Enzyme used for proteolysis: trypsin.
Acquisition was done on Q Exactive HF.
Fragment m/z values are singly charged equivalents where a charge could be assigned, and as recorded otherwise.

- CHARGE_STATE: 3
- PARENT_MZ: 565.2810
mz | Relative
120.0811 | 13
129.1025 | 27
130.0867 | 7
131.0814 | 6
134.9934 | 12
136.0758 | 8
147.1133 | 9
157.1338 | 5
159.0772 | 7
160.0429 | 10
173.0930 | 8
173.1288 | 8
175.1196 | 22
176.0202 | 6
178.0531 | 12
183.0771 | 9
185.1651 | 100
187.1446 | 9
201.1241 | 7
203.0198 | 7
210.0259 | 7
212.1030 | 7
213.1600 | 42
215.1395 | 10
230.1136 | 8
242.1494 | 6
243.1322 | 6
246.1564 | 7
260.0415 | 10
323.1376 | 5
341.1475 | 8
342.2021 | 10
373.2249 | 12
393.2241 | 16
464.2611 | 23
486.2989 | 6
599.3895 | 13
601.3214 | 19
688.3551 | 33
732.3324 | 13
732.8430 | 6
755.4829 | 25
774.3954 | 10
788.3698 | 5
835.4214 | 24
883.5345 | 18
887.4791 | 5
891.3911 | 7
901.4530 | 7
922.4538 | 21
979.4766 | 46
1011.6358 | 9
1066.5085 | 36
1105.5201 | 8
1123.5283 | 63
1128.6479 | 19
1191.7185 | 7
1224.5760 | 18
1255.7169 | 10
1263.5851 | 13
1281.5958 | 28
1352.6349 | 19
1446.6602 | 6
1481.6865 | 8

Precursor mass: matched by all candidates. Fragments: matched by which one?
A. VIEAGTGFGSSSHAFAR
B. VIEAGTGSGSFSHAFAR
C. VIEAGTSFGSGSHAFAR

Answer: B (VIEAGTGSGSFSHAFAR). Count the b and y ions that match: 14 for A, 17 for B and 13 for C.

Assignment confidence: 99%
Assigned peaks:
* 175.1196 = y1
* 246.1564 = y2
* 393.2241 = y3
* 464.2611 = y4
* 601.3214 = y5
* 688.3551 = y6
* 835.4214 = y7
* 922.4538 = y8
* 979.4766 = y9
* 1066.5085 = y10
* 1123.5283 = y11
* 1224.5760 = y12
* 1281.5958 = y13
* 1352.6349 = y14
* 1481.6865 = y15
* 213.1600 = b2
* 342.2021 = b3
* 1105.5201 = y11-H2O
* 1263.5851 = y13-H2O
* 732.3324 = y15-H2O++
* 185.1651 = a2
* 131.0814 = internal GT-CO
* 159.0772 = internal GT
* 212.1030 = internal AGT-H2O
* 215.1395 = internal IE-CO
* 230.1136 = internal AGT
* 243.1322 = internal IE
* 120.0811 = imm F